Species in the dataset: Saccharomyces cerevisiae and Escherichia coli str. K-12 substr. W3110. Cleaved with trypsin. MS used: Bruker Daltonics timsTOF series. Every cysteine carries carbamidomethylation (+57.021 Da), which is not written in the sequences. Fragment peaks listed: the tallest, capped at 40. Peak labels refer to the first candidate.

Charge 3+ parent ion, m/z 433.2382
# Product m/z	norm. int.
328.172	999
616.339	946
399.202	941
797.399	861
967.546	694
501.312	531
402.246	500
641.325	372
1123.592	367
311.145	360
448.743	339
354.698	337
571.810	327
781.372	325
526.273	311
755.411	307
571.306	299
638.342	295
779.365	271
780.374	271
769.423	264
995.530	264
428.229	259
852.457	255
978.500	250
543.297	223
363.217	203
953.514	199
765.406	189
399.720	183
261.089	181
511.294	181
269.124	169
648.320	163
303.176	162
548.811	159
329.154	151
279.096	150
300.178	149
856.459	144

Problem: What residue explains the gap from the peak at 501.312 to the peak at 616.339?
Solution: Gap: 115.027 | Match: aspartate (D) | Residue mass: 115.027

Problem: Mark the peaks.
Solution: 269.124 [int. GNP], 300.178 [a3], 303.176 [y2], 311.145 [b3-NH3], 328.172 [b3], 399.202 [b7(2+)], 402.246 [y3], 501.312 [y4], 526.273 [b5], 571.306 [y10(2+)], 571.810 [y10(2+)+i], 616.339 [y5], 755.411 [y6-NH3], 780.374 [b7-NH3], 797.399 [b7], 856.459 [y7-NH3], 953.514 [y8-NH3], 967.546 [a9], 978.500 [b9-NH3], 995.530 [b9], 1123.592 [b10]

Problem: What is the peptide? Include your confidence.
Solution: RGNPTRDVVQR (almost certain, 99%)

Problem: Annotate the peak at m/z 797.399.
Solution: The ion b7 accounts for m/z 797.399: the first 7 residues (RGNPTRD), charge 1+.

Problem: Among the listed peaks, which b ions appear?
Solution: b3, b5, b7, b9 and b10.

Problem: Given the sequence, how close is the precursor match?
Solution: Calculated m/z 433.2410 implies an error of -6.4 ppm.

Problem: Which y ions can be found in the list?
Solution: y2, y3, y4, y5 and y10.